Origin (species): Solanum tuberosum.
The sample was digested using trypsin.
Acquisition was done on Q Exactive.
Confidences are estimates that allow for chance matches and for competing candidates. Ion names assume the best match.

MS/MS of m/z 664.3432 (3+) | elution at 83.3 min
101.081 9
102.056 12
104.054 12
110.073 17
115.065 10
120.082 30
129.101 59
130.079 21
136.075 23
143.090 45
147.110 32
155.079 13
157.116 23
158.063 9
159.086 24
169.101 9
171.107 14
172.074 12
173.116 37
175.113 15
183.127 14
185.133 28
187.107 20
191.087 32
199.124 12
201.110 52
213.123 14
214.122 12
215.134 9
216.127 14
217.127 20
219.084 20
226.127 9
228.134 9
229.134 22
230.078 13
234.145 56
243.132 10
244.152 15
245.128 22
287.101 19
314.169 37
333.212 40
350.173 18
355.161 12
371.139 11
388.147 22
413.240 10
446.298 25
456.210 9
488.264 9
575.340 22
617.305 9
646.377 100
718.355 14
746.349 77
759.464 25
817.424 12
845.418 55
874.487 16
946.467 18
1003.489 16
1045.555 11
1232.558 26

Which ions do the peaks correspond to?
y_1 (147.110), y_2 (234.145), y_3 (333.212), y_4 (446.298), y_5 (575.340), y_6 (646.377), y_7 (759.464), y_8 (874.487), y_10 (1045.555), b_4 (488.264), b_5 (617.305), b_6 (746.349), b_7 (845.418), b_8 (946.467), b_9 (1003.489), b_11 (1232.558), y_1-H2O (129.101), a_2 (191.087), a_6 (718.355), a_7 (817.424), internal VS (187.107), internal ND (230.078), internal EI (243.132), internal GND (287.101), internal IAE (314.169), internal TGND (388.147), internal AEIV (413.240), immonium E (102.056), immonium M (104.054)

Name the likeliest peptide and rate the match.
SMLREEVTGNDIAEIVSK
Reliability: 99%

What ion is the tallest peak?
The signal at m/z 646.377 is annotated y_6: the last 6 residues (AEIVSK), charge 1+.

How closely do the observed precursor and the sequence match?
Compared with the calculated m/z (664.3420), the error amounts to +1.8 ppm.

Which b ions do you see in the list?
b4, b5, b6, b7, b8, b9 and b11.